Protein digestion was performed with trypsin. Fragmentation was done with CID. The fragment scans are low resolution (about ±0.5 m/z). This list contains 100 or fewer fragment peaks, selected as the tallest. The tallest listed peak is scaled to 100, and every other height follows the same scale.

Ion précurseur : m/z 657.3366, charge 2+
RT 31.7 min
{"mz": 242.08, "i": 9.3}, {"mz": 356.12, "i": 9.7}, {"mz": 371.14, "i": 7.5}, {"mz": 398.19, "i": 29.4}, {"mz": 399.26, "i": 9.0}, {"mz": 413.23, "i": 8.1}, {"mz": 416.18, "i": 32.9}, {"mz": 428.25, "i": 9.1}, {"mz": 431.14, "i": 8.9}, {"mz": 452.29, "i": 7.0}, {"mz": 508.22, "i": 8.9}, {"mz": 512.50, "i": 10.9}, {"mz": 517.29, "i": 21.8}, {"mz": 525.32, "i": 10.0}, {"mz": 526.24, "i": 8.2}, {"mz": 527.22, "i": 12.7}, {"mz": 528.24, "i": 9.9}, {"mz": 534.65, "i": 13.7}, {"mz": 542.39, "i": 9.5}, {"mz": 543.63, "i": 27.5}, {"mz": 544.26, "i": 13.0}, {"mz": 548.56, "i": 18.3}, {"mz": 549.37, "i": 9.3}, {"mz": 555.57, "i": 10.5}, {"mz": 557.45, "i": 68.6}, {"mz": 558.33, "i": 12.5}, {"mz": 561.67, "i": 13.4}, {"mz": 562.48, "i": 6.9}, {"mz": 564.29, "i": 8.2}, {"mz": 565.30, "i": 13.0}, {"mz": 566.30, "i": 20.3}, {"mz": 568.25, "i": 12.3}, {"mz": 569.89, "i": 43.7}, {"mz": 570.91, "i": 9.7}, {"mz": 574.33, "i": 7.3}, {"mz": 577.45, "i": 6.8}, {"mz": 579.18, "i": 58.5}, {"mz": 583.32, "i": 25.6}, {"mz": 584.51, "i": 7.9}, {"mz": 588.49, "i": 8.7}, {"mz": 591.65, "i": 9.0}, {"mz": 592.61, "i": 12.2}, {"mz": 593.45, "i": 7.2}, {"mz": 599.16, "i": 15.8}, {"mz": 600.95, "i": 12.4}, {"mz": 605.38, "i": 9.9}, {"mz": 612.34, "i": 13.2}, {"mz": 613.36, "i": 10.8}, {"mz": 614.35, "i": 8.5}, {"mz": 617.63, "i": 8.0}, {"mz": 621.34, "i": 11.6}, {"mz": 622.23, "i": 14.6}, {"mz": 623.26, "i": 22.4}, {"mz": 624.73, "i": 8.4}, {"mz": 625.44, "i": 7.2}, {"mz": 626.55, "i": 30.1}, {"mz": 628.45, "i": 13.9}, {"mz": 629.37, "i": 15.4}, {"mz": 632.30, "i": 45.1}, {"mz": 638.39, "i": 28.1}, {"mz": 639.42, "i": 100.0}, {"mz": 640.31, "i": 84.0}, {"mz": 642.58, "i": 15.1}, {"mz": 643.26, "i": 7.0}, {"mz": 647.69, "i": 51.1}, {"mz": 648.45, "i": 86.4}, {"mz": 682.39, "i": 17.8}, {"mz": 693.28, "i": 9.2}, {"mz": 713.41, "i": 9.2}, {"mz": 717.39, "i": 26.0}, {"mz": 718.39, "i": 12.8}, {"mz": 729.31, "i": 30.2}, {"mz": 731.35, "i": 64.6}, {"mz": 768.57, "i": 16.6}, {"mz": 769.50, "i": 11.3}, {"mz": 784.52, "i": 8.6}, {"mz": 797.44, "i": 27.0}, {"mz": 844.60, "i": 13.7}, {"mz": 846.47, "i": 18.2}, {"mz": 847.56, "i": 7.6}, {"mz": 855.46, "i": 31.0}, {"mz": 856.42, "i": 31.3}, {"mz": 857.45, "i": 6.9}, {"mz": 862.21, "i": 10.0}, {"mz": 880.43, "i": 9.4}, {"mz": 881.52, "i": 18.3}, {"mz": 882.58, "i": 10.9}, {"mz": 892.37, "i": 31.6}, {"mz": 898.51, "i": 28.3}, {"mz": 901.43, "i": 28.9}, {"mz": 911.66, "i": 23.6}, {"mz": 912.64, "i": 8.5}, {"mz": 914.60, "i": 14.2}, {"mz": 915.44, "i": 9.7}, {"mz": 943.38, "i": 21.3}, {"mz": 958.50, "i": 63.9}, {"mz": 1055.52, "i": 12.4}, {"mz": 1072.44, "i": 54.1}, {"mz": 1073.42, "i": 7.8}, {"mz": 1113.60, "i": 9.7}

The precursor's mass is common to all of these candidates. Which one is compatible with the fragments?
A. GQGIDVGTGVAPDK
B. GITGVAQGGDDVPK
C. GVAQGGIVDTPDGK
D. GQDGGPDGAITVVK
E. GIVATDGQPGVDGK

Candidate C, GVAQGGIVDTPDGK. Count of matched b and y ions: 4 for A, 3 for B, 16 for C, 2 for D and 3 for E.

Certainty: 0.99
Peak assignments:
m/z 356.12: b4
m/z 398.19: y4-H2O
m/z 399.26: y4-H2O iso1
m/z 413.23: b5
m/z 416.18: y4
m/z 452.29: b6-H2O
m/z 517.29: y5
m/z 565.30: b7-H2O
m/z 566.30: b7-NH3
m/z 579.18: y12^2+
m/z 583.32: b7
m/z 584.51: b7 iso1
m/z 632.30: y6
m/z 648.45: precursor-H2O^2+
m/z 682.39: b8
m/z 731.35: y7
m/z 797.44: b9
m/z 880.43: b10-H2O
m/z 898.51: b10
m/z 901.43: y9
m/z 958.50: y10